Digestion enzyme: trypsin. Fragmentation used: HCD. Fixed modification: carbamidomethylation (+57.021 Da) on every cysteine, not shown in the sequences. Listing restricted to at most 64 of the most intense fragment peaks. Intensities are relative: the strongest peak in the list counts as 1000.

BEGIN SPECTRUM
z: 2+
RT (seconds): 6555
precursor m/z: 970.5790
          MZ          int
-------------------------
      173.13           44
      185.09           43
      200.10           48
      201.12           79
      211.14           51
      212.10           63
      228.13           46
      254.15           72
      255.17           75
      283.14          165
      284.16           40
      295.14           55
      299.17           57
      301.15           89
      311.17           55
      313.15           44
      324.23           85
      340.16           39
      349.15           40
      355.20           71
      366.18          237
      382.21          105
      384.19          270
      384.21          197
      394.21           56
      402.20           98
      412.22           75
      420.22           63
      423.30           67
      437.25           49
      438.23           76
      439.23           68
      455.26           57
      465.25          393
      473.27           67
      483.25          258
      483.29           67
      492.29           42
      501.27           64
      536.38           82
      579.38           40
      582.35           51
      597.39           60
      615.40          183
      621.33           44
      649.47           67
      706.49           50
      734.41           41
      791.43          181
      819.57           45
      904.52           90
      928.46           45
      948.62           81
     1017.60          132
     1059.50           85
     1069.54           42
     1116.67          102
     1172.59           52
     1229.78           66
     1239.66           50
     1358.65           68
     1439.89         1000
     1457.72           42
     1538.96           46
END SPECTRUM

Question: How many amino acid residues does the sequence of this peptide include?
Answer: Length: 19 residues.

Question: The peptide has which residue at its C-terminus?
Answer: K (lysine).

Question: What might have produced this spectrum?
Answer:
1. AGATTVPLLVLLGLEMTLK, probability 99%

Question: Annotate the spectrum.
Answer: 173.13: int. TV-CO, 200.10: b3+, 201.12: int. TV, 211.14: int. PL, 283.14: b4-H2O+, 301.15: b4+, 324.23: int. PLL, 384.19: b5-H2O+, 402.20: b5+, 423.30: int. VPLL, 473.27: a6+, 483.25: b6-H2O+, 492.29: y4+, 501.27: b6+, 536.38: int. PLLVL, 621.33: y5+, 649.47: int. PLLVLL, 734.41: y6+, 791.43: y7+, 904.52: y8+, 1017.60: y9+, 1116.67: y10+, 1439.89: y13+, 1538.96: y14+